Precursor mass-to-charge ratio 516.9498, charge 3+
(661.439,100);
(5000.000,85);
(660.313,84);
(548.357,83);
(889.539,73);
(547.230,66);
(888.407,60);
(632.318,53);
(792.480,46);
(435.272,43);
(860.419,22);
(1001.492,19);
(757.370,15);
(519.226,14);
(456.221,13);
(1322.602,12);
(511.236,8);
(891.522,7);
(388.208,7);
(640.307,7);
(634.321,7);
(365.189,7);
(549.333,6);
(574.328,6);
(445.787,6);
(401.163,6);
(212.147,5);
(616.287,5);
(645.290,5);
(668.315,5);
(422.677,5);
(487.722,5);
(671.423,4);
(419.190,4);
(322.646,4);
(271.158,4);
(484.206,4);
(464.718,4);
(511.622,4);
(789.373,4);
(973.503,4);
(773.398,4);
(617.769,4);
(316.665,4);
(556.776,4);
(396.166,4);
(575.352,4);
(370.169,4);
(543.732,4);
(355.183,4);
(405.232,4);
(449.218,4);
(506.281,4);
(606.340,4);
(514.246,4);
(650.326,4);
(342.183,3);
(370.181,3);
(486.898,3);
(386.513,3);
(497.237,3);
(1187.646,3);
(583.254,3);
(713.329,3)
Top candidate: TREC(+57.02)LPMIIFLR [99%]
Mods: carbamidomethylation on C4
Calculated monoisotopic mass: 1547.8316 Da
Share of listed intensity explained: 65%
Cleavages seen: 6 of 11
Ion assignments:
| m/z | ion |
|---|---|
| 342.18 | internal LPM |
| 370.17 | b3-NH3 |
| 370.18 | b6-H2O^2 |
| 435.27 | y3 |
| 547.23 | b4 |
| 548.36 | y4 |
| 632.32 | a5 |
| 660.31 | b5 |
| 661.44 | y5 |
| 757.37 | b6 |
| 792.48 | y6 |
| 888.41 | b7 |
| 889.54 | y7 |
| 973.50 | a8 |
| 1001.49 | b8 |

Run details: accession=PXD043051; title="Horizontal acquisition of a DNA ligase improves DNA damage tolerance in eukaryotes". Organism(s): Adineta vaga. Recorded for this sample: material: whole animal soluble protein extract. The protease here was trypsin. The mass spectrometer used for acquisition was timsTOF Pro.